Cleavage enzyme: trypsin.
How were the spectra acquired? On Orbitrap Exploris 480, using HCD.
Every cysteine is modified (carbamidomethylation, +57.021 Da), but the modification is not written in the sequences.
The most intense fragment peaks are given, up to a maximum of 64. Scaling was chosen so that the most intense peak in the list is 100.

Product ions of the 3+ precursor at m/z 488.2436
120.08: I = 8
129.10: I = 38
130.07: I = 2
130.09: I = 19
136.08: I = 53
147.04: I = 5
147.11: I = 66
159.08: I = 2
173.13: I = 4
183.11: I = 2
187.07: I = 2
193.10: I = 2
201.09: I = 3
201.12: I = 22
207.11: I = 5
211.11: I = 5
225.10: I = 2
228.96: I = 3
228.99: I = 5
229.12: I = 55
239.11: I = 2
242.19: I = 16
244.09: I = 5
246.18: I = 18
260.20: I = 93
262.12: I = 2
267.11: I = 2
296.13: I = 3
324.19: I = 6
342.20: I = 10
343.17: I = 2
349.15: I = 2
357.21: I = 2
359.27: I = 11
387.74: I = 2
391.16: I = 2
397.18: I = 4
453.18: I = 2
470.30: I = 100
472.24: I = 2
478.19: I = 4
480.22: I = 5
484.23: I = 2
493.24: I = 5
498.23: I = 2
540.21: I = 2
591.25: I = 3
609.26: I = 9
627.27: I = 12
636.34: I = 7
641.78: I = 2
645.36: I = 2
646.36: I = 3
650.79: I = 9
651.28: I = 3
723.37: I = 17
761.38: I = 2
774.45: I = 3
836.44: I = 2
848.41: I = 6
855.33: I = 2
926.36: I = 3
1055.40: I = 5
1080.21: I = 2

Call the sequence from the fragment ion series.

With a charge of 3+, the precursor at m/z 488.2436 amounts to 1461.709 Da as a neutral molecule.

Start at 19.018 (water plus a proton) and follow the y series from the C-terminus:
y1 147.11: +128.09 = K
y2 246.18: +99.07 = V
y(n) 636.34: +390.16 = an unread stretch
y(n) 723.37: +87.03 = S
y(n) 836.44: +113.07 = L/I
From the last y ion up to MH+: 626.28 = an unread stretch

b fragments, read from the N-terminus, starting with one proton (1.007):
b2 159.08: +158.07 = possibly A + S, or G + T (order not shown)
b3 296.13: +137.05 = H
b4 397.18: +101.05 = T
b5 498.23: +101.05 = T
b6 627.27: +129.04 = E

From these steps alone: <158.07>HTTELS<390.16>VK. Each L may be isoleucine.

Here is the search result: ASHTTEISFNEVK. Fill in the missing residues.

AS weighs 158.069, for the gap of 158.07.
FNE weighs 390.154, for the gap of 390.16.
Whole peptide: calculated 1461.710 Da, measured 1461.709.

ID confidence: very strong
Assigned peaks: 147.11 [y1] | 246.18 [y2] | 636.34 [y5] | 723.37 [y6] | 836.44 [y7] | 159.08 [b2] | 296.13 [b3] | 397.18 [b4] | 498.23 [b5] | 627.27 [b6] | 129.10 [y1-H2O] | 130.09 [y1-NH3] | 357.21 [y3-H2O] | 472.24 [y4-NH3] | 480.22 [b5-H2O] | 609.26 [b6-H2O] | 349.15 [int SFN] | 478.19 [int SFNE] | 120.08 [imm(F)]